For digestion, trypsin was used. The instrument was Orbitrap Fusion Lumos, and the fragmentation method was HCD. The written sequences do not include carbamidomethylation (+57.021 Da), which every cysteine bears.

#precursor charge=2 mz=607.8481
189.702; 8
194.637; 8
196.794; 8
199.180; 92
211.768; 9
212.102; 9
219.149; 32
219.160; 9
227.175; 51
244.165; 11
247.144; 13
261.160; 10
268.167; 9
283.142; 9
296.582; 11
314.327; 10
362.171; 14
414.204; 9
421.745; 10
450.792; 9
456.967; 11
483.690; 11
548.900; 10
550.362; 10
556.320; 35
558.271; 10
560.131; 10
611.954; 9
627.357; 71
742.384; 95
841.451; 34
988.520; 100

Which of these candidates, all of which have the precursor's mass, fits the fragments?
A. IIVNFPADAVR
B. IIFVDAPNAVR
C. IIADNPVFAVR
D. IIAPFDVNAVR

Choice B (IIFVDAPNAVR).

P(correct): 99%
Identified fragments: a2 = 199.180, int(PN) = 212.102, int(FV-CO) = 219.149, b2 = 227.175, int(FV) = 247.144, int(IF) = 261.160, int(APN) = 283.142, int(FVD) = 362.171, y5 = 556.320, y6 = 627.357, y7 = 742.384, y8 = 841.451, y9 = 988.520